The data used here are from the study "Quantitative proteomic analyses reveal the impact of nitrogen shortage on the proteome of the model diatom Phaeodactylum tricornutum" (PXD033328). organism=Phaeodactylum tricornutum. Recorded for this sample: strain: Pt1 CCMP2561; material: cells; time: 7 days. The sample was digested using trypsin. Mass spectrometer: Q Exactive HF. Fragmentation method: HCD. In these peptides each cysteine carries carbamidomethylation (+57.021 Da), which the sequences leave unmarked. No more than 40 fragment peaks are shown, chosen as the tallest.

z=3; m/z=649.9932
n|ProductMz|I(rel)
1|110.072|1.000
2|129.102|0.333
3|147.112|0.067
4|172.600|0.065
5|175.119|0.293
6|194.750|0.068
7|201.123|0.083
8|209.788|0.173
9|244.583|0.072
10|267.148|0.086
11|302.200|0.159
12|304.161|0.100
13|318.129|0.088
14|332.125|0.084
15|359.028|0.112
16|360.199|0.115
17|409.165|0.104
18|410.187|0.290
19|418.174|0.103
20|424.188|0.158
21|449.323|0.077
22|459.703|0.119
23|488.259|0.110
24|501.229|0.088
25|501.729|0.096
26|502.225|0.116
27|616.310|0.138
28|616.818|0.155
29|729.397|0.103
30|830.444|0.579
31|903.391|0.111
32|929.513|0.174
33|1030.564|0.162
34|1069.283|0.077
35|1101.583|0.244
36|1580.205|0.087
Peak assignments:
175.119: y1 +R
360.199: y3 +GQ
488.259: y4 +Q
616.310: y5 +Q
729.397: y6 +L
830.444: y7 +T
929.513: y8 +V
1030.564: y9 +T
1101.583: y10 +A
424.188: b8++
459.703: b9++ +A
501.229: b10-H2O++
201.123: TV internal
110.072: imm H
501.729: b10-H2O++ isotope
Proposed sequence: LAHDESGHATVTLQQGQR
Posterior probability: 99%
Modified residues: none; Elemental formula: C80H130N28O29; Monoisotopic mass: 1946.9559 Da; Precursor error: +1.0 ppm; Backbone bonds with an ion: 9 of 17; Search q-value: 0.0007; Neutral mass: 1946.958 Da